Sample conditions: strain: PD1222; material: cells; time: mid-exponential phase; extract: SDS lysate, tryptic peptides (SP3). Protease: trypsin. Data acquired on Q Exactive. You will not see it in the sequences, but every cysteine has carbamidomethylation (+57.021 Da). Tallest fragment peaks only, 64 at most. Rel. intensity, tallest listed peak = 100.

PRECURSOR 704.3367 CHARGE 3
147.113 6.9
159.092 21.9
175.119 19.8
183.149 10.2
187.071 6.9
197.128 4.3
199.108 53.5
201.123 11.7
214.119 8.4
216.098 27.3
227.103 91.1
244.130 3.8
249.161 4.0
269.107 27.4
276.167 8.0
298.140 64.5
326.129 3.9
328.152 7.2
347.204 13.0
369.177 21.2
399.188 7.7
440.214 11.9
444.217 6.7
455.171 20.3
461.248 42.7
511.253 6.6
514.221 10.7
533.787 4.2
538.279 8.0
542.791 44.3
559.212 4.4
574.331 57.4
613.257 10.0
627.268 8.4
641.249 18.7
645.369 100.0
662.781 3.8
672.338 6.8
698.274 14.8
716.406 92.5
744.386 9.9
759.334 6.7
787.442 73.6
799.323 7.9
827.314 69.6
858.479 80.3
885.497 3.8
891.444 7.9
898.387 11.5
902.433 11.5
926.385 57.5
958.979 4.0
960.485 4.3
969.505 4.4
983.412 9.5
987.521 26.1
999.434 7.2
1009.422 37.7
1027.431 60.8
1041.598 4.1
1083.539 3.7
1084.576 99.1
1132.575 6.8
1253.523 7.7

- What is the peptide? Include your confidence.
  MHGEWGEVTPEAAAAINATR (near certain)

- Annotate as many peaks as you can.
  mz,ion
159.092,Imm-W
175.119,y1
187.071,internal GE
199.108,internal TP
201.123,internal VT
214.119,internal AAA
227.103,internal PE
269.107,b2
276.167,y2
298.140,internal PEA
326.129,b3
328.152,internal TPE
347.204,y3
369.177,internal PEAA
399.188,internal TPEA
440.214,internal PEAAA
444.217,y4-NH3
455.171,b4
461.248,y4
511.253,internal PEAAAA
514.221,b9^2
533.787,y11-H2O^2
542.791,y11^2
574.331,y5
613.257,a5
627.268,b11^2
641.249,b5
645.369,y6
662.781,b12^2
698.274,b6
716.406,y7
787.442,y8
799.323,a7
827.314,b7
858.479,y9
898.387,a8
926.385,b8
969.505,y10-H2O
987.521,y10
999.434,a9
1009.422,b9-H2O
1027.431,b9
1084.576,y11
1253.523,b11